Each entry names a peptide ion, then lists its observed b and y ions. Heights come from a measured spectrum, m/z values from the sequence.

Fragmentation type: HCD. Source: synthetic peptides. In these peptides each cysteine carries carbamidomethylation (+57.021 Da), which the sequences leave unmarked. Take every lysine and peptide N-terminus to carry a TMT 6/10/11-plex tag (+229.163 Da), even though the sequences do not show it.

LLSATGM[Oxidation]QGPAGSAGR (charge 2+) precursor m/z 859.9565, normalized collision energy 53
(175.12,38) <y1>
(232.14,9) <y2>
(303.18,20) <y3>
(343.25,100) <b1>
(390.21,6) <y4>
(447.23,6) <y5>
(456.34,39) <b2>
(518.27,3) <y6>
(543.37,38) <b3>
(614.41,14) <b4>
(615.32,8) <y7>
(672.34,11) <y8>
(715.46,9) <b5>
(772.48,15) <b6>
(800.40,3) <y9>

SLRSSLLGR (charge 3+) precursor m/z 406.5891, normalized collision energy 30
(173.12,3) <y3^2>
(175.12,56) <y1>
(229.66,6) <y4^2>
(232.14,41) <y2>
(293.70,68) <b3^2>
(317.20,26) <b1>
(337.21,12) <b4^2>
(345.22,100) <y3>
(380.73,24) <b5^2>
(394.74,6) <y7^2>
(430.29,38) <b2>
(437.27,53) <b6^2>
(451.28,12) <y8^2>
(458.31,50) <y4>
(493.81,53) <b7^2>
(522.32,68) <b8^2>
(545.34,53) <y5>
(632.37,62) <y6>
(873.54,6) <b6>

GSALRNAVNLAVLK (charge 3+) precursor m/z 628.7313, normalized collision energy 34
(287.19,6) <b1>
(357.73,24) <b5^2>
(374.22,3) <b2>
(376.28,68) <y1>
(414.75,15) <b6^2>
(445.26,9) <b3>
(450.27,12) <b7^2>
(489.36,82) <y2>
(499.80,18) <b8^2>
(556.82,59) <b9^2>
(558.34,9) <b4>
(588.43,62) <y3>
(613.36,68) <b10^2>
(648.88,100) <b11^2>
(659.47,59) <y4>
(698.42,59) <b12^2>
(754.96,21) <b13^2>
(755.99,6) <y12^2>
(772.55,15) <y5>
(799.50,6) <y13^2>
(886.59,15) <y6>
(1056.70,3) <y8>